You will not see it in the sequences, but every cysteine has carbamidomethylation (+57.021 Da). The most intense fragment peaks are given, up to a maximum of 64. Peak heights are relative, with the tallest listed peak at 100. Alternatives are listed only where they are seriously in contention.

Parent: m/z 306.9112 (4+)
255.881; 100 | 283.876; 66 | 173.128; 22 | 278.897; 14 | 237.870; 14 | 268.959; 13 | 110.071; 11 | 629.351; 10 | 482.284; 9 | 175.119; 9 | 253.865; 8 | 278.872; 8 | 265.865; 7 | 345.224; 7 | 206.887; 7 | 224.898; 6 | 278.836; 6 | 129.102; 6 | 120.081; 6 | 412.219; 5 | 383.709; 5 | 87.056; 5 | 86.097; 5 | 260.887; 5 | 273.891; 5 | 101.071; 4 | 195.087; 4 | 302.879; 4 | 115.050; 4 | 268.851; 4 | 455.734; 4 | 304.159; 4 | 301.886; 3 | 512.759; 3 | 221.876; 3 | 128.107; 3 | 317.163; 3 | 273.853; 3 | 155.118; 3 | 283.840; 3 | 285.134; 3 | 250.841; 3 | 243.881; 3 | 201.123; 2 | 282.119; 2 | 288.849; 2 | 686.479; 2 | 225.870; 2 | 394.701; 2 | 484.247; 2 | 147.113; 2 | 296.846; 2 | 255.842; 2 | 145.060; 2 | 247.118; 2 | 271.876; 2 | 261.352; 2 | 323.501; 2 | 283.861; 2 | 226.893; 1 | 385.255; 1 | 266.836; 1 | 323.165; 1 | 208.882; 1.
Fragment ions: 175.119 y1+ | 345.224 y3+ | 482.284 y4+ | 629.351 y5+ | 383.709 y6++ | 412.219 y7++ | 455.734 y8++ | 304.159 y8+++ | 484.247 y9++ | 323.165 y9+++ | 512.759 y10++ | 201.123 b2+ | 173.128 a2+ | 282.119 internal-SGH | 110.071 imm H | 120.081 imm F | 323.501 y9+++ isotope
Rank 1: TVGGSGHFHAVR
Confidence: very high
Molecular formula: C53H81N19O15
Calculated mass: 1223.6160 Da
Precursor error: -0.2 ppm
Matched intensity: 23%
Backbone bonds with an ion: 9 of 11
From protein: Obscurin (Obscn, A2AAJ9)
Species: Mus musculus
Neutral mass: 1223.616 Da
Order taken from the database: T1-V2, A10-V11

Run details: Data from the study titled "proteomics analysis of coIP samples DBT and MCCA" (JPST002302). Origin (species): Mus musculus. Conditions of this sample: treatment: IgG control pull-down. Protein digestion was performed with trypsin. Instrument: Q Exactive (fragmentation by HCD).